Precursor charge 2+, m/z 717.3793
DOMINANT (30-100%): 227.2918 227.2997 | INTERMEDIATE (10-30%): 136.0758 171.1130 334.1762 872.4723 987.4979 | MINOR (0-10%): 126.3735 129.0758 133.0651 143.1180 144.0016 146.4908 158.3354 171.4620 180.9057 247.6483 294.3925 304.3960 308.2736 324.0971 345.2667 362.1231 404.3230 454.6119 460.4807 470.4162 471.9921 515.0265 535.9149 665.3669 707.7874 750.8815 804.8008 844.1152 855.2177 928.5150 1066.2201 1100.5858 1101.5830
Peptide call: VAYLDPLELSEGK (probable, 90%)
Mods: none
Monoisotopic mass: 1432.7450 Da
Precursor error: -0.6 ppm
Matched intensity: 21%
Cleavages seen: 5 of 12
Protein match: Basal cell adhesion molecule (BCAM, P50895)
Organism: Homo sapiens
Order taken from the database: V1-A2, P6-S10, E11-K13
Fragment ions:
immonium Y 136.0758
a2 143.1180
b2 171.1130
b3 334.1762
y8 872.4723
y9 987.4979
y10 1100.5858
b10 1101.5830

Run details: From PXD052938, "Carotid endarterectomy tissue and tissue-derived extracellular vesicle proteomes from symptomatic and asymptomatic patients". The origin of the sample is Homo sapiens. Digest: trypsin. Note that the data were acquired on Orbitrap Exploris 480 with HCD fragmentation.